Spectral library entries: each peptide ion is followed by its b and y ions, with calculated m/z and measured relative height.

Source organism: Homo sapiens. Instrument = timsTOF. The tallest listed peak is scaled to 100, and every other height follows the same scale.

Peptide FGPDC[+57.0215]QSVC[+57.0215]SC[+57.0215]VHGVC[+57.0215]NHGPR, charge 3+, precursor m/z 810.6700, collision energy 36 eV
- 272.172 40 (y2)
- 302.150 41 (b3)
- 417.177 82 (b4)
- 448.711 100 (y8^2)
- 466.252 37 (y4)
- 517.241 73 (y9^2)
- 577.208 46 (b5)
- 580.295 52 (y5)
- 646.790 39 (y11^2)
- 705.266 65 (b6)
- 740.326 69 (y6)
- 767.797 27 (b13^2)
- 770.322 75 (y13^2)
- 819.856 51 (y14^2)
- 839.394 35 (y7)
- 845.842 53 (b15^2)
- 863.372 43 (y15^2)
- 896.416 20 (y8)
- 1007.417 35 (y17^2)
- 1033.474 64 (y9)
- 1064.930 38 (y18^2)
- 1079.919 56 (b19^2)
- 1113.456 45 (y19^2)
- 1132.543 35 (y10)
- 1138.429 39 (b10)
- 1292.573 41 (y11)
- 1397.528 24 (b12)

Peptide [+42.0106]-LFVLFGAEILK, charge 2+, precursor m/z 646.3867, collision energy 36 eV
- 260.197 13 (y2)
- 303.170 62 (b2)
- 373.281 16 (y3)
- 402.239 61 (b3)
- 502.324 17 (y4)
- 515.323 16 (b4)
- 573.361 10 (y5)
- 630.382 79 (y6)
- 662.391 10 (b5)
- 719.413 6 (b6)
- 777.451 68 (y7)
- 790.450 6 (b7)
- 890.535 100 (y8)
- 919.492 5 (b8)
- 989.603 33 (y9)
- 1032.576 5 (b9)
- 1136.671 15 (y10)

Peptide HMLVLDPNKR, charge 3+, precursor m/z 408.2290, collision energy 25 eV
- 257.658 59 (y4^2)
- 303.214 100 (y2)
- 382.191 61 (b3)
- 417.257 46 (y3)
- 421.248 64 (y7^2)
- 481.259 70 (b4)
- 514.310 86 (y4)
- 594.343 40 (b5)
- 629.337 74 (y5)
- 709.370 34 (b6)
- 742.421 31 (y6)
- 841.489 55 (y7)

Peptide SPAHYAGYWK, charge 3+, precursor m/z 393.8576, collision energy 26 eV
- 248.631 100 (y3^2)
- 333.192 41 (y2)
- 393.188 32 (b4)
- 462.722 57 (y7^2)
- 496.255 39 (y3)
- 498.240 22 (y8^2)
- 517.230 30 (b9^2)
- 546.767 35 (y9^2)
- 553.277 34 (y4)
- 624.314 21 (y5)
- 627.289 20 (b6)
- 684.310 19 (b7)
- 787.377 27 (y6)
- 924.436 18 (y7)
- 995.473 23 (y8)

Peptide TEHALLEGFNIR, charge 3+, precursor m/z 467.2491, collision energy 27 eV
- 288.203 88 (y2)
- 368.156 43 (b3)
- 402.246 33 (y3)
- 439.194 63 (b4)
- 549.314 27 (y4)
- 552.278 48 (b5)
- 606.336 100 (y5)
- 665.362 31 (b6)
- 735.378 51 (y6)
- 794.404 30 (b7)
- 848.462 24 (y7)

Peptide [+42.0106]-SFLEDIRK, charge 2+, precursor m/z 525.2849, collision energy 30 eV
- 277.118 44 (b2)
- 390.202 62 (b3)
- 416.298 44 (y3)
- 531.325 49 (y4)
- 660.367 100 (y5)
- 773.452 51 (y6)
- 920.520 50 (y7)

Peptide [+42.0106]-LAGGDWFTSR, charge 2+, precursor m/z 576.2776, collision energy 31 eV
- 227.139 51 (b2)
- 284.160 15 (b3)
- 363.199 35 (y3)
- 456.209 62 (b5)
- 510.267 92 (y4)
- 642.288 23 (b6)
- 696.346 28 (y5)
- 811.373 40 (y6)
- 868.395 33 (y7)
- 890.404 19 (b8)
- 925.416 100 (y8)
- 977.436 11 (b9)
- 996.453 40 (y9)

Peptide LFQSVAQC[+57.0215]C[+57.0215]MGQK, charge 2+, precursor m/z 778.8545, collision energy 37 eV
- 261.160 32 (b2)
- 275.171 45 (y2)
- 332.193 43 (y3)
- 389.218 68 (b3)
- 463.233 18 (y4)
- 476.250 43 (b4)
- 575.319 32 (b5)
- 623.264 34 (y5)
- 646.356 74 (b6)
- 774.414 35 (b7)
- 783.295 100 (y6)
- 911.353 62 (y7)
- 934.445 27 (b8)
- 982.390 95 (y8)
- 1081.459 23 (y9)
- 1168.491 33 (y10)
- 1225.516 25 (b10)
- 1282.538 14 (b11)
- 1296.549 43 (y11)

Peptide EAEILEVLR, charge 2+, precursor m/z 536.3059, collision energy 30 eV
- 288.203 23 (y2)
- 330.130 27 (b3)
- 387.271 45 (y3)
- 443.214 13 (b4)
- 516.314 47 (y4)
- 556.298 9 (b5)
- 629.398 100 (y5)
- 685.340 21 (b6)
- 742.482 49 (y6)
- 871.525 28 (y7)
- 942.562 20 (y8)

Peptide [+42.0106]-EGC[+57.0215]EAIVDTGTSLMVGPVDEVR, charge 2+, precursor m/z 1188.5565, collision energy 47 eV
- 274.187 36 (y2)
- 403.230 16 (y3)
- 518.155 38 (b4)
- 518.257 29 (y4)
- 589.192 100 (b5)
- 702.276 51 (b6)
- 714.378 30 (y6)
- 771.400 55 (y7)
- 801.345 38 (b7)
- 870.468 31 (y8)
- 916.372 16 (b8)
- 1001.508 34 (y9)
- 1017.419 43 (b9)
- 1074.441 10 (b10)
- 1114.593 29 (y10)
- 1175.489 14 (b11)
- 1201.625 23 (y11)
- 1359.694 12 (y13)
- 1460.741 12 (y14)
- 1506.645 47 (b14)
- 1575.768 12 (y15)
- 1605.714 29 (b15)
- 1674.837 20 (y16)

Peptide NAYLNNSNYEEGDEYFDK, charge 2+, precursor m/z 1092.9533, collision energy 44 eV
- 262.140 71 (y2)
- 349.151 100 (b3)
- 409.208 54 (y3)
- 462.235 83 (b4)
- 572.271 45 (y4)
- 576.278 44 (b5)
- 690.321 45 (b6)
- 816.341 27 (y6)
- 873.362 50 (y7)
- 891.396 50 (b8)
- 1002.405 47 (y8)
- 1054.459 63 (b9)
- 1131.448 41 (y9)
- 1183.501 46 (b10)
- 1408.554 40 (y11)
- 1495.586 43 (y12)
- 1609.629 54 (y13)

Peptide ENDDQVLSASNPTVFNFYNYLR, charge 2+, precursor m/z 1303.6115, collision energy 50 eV
- 288.203 98 (y2)
- 565.309 100 (y4)
- 602.205 64 (b5)
- 701.274 35 (b6)
- 728.373 41 (y5)
- 814.358 45 (b7)
- 875.441 38 (y6)
- 901.390 45 (b8)
- 972.427 62 (b9)
- 1059.459 40 (b10)
- 1136.552 89 (y8)
- 1173.502 78 (b11)
- 1235.621 48 (y9)
- 1433.721 28 (y11)
- 1470.671 32 (b14)

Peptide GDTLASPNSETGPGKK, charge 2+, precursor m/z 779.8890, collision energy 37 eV
- 274.103 97 (b3)
- 387.187 77 (b4)
- 429.282 65 (y4)
- 458.225 96 (b5)
- 545.257 69 (b6)
- 587.351 79 (y6)
- 803.426 63 (y8)
- 917.469 68 (y9)
- 1014.521 73 (y10)
- 1101.553 100 (y11)
- 1130.496 38 (b12)
- 1172.591 46 (y12)

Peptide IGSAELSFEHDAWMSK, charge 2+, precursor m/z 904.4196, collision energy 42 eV
- 571.309 81 (b6)
- 622.302 87 (y5)
- 874.388 100 (y7)
- 934.452 60 (b9)
- 1350.615 94 (y11)